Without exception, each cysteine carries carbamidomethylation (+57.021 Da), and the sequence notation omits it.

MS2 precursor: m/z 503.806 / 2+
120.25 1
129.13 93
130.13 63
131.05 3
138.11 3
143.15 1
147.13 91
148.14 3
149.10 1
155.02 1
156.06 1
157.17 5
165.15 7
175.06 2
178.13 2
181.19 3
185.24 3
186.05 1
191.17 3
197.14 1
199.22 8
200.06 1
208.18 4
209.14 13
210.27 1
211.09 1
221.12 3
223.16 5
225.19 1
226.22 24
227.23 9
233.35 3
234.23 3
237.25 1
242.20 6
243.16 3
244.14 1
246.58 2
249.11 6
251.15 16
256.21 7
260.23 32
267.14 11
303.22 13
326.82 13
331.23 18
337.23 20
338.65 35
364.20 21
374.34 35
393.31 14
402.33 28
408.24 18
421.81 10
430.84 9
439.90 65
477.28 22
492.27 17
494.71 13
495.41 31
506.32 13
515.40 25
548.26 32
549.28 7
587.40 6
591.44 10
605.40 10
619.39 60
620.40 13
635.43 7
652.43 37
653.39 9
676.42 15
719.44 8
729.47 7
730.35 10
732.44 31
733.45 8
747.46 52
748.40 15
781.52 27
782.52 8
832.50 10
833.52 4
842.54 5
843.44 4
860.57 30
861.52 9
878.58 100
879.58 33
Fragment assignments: y8 = 878.58, y1-H2O = 129.13, y1 = 147.13, y8(2+) = 439.90, b7 = 747.46, y6 = 652.43, b7(2+) = 374.34, y8 13C = 879.58, y2 = 260.23, b8 = 860.57, y4 = 402.33, y7 = 781.52, y5 = 515.40, b2 = 226.22, b3-H2O = 337.23, y3 = 331.23, b4 = 492.27, b7 13C = 748.40, b6 = 676.42, b2-NH3 = 209.14, parent-H2O(2+) = 494.71, b5(2+) = 303.22, y6(2+) = 326.82, b7-NH3 = 730.35, b5 = 605.40, b8(2+) or y8-H2O(2+) = 430.84, y6 13C = 653.39, a7 = 719.44, y7 13C = 782.52, y6-NH3 = 635.43, b7-H2O = 729.47, y2-H2O = 242.20, b5-H2O = 587.40, b8-H2O = 842.54, b2-H2O = 208.18
Proposed peptides:
#1 KPEHLAALK	0.99
Mods: none
Cleavages seen: 8 of 8
From protein: Bifunctional purine biosynthesis protein PurH (purH, I7GFE4)
Protein positions: 85-93
Organism: Mycolicibacterium smegmatis

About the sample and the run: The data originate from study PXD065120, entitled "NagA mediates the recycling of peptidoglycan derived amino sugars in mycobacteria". Sample from Mycolicibacterium smegmatis. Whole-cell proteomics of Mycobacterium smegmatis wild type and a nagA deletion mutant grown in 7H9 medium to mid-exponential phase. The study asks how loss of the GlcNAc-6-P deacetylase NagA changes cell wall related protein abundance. Experimental condition: material: whole cells; medium: Middlebrook 7H9; time: mid-exponential phase (OD600 0.8); genotype: wild type. The proteins were cleaved with trypsin. The instrument used was Orbitrap Fusion. Fragment m/z values are accurate only to about 0.5.